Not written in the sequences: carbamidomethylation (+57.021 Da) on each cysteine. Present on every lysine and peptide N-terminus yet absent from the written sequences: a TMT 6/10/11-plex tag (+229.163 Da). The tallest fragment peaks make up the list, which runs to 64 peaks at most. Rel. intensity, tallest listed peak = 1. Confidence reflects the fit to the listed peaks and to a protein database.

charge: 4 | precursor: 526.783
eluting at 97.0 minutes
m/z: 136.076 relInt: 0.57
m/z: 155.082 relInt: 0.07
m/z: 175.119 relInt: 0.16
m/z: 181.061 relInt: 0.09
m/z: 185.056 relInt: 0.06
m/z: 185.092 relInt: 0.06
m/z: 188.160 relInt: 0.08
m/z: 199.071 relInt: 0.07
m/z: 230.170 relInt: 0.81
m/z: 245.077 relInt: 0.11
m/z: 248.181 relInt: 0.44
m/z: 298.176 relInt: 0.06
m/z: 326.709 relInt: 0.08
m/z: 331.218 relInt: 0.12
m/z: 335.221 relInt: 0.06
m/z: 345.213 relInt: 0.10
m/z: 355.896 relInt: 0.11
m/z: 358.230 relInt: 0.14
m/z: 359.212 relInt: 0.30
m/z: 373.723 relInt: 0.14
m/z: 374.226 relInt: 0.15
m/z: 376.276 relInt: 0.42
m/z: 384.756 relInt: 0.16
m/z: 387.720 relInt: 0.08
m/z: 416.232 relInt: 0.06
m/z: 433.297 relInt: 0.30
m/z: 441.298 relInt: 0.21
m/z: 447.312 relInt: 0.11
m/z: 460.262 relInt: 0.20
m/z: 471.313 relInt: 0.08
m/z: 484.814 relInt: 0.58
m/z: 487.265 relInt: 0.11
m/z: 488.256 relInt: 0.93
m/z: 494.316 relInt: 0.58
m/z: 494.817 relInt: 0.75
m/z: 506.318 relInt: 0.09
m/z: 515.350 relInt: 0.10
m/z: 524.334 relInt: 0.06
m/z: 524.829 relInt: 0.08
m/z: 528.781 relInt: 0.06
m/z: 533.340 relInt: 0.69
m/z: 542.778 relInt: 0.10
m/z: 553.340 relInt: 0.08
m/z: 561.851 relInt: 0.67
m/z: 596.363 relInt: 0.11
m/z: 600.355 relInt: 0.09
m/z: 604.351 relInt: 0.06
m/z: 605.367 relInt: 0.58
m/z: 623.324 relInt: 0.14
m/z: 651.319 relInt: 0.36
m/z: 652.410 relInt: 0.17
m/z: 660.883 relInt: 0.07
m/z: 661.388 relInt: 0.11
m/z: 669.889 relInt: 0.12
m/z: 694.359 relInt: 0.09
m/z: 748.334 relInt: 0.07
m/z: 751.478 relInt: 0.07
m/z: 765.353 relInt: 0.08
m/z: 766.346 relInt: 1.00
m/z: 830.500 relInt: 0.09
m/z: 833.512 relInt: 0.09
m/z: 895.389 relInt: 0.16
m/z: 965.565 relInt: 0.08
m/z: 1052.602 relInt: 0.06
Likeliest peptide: Q[Deamidated]EYDESGPSIVHRK
Confidence: fairly confident, 95%
Modified residues: deamidation on Q1
Formula: C86[13C]8H148N22[15N]2O30
Explained intensity: 69%
Bond coverage: 12 of 13
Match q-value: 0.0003
Order taken from the database: H12-R13
Marked peaks:
766.346 b4
488.256 b2
230.170 tag ion
533.340 y7²⁺
561.851 y8²⁺
484.814 y6²⁺
605.367 y9²⁺
136.076 imm. Y
376.276 y1
651.319 b3
359.212 b1
441.298 y5²⁺
460.262 a2
652.410 y3-NH3
895.389 b5
384.756 y4²⁺
623.324 a3
331.218 a1
669.889 y10²⁺
245.077 int DE
661.388 y10-H2O²⁺ iso1
596.363 y9-H2O²⁺
355.896 y7³⁺
515.350 y2-NH3
506.318 int IVHR
553.340 y8-NH3²⁺
326.709 y3-NH3²⁺
524.829 y7-NH3²⁺
660.883 y10-H2O²⁺
751.478 y4-NH3
155.082 int GP
748.334 b4-H2O
524.334 y7-H2O²⁺
185.092 int PS
335.221 y3²⁺
298.176 int PSI

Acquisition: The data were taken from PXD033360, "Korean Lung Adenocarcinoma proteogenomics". Organism(s): Homo sapiens. Sample conditions: material: lung tissue; clinical group: never-smoker lung adenocarcinoma without EGFR or ALK alteration; extract: tryptic peptides, high-pH reversed-phase fraction, global proteome; fraction: 19. Proteolysis: trypsin. Data were collected with HCD fragmentation on Q Exactive.